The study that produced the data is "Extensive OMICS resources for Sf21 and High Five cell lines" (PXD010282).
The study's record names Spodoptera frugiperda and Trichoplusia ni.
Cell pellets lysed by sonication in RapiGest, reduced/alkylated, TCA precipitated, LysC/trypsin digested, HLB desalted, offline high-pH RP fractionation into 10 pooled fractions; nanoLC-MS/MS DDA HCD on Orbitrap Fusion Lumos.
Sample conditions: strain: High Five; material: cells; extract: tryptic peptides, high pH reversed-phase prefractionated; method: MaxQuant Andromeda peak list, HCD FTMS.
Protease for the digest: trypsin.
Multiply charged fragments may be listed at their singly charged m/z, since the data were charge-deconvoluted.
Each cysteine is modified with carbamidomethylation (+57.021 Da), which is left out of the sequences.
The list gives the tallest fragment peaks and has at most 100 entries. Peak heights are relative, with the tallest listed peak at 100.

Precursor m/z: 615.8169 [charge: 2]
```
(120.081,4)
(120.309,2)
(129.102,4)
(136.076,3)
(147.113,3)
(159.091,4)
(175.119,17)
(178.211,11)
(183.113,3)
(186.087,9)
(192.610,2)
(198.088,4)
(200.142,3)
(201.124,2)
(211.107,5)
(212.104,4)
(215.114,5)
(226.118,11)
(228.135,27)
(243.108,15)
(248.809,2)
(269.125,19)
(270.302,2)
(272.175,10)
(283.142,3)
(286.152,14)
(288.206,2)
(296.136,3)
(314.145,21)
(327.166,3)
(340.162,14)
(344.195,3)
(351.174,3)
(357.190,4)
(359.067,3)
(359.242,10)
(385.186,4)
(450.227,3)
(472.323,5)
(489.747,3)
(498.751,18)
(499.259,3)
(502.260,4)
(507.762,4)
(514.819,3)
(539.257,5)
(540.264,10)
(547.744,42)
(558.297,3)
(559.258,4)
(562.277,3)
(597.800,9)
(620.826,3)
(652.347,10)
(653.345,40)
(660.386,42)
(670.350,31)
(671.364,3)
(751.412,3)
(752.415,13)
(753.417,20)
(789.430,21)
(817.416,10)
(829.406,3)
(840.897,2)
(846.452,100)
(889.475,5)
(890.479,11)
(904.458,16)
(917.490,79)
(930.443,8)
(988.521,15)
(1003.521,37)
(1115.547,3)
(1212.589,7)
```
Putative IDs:
1) AGGGAAGEGMLALR (99%)
Formula: C50H87N17O17S | Precursor error: +0.5 ppm | Explained intensity: 43% | Bond coverage: 10 of 13 | Protein's organism: Trichoplusia ni | Precursor neutral mass: 1229.619 Da
Fragment annotation:
175.119: y1
186.087: b3
215.114: a4
243.108: b4
286.152: a5
288.206: y2
296.136: b5-18
314.145: b5
357.190: a6
359.242: y3
385.186: b6
472.323: y4
660.386: y6
789.430: y7
846.452: y8
917.490: y9
988.521: y10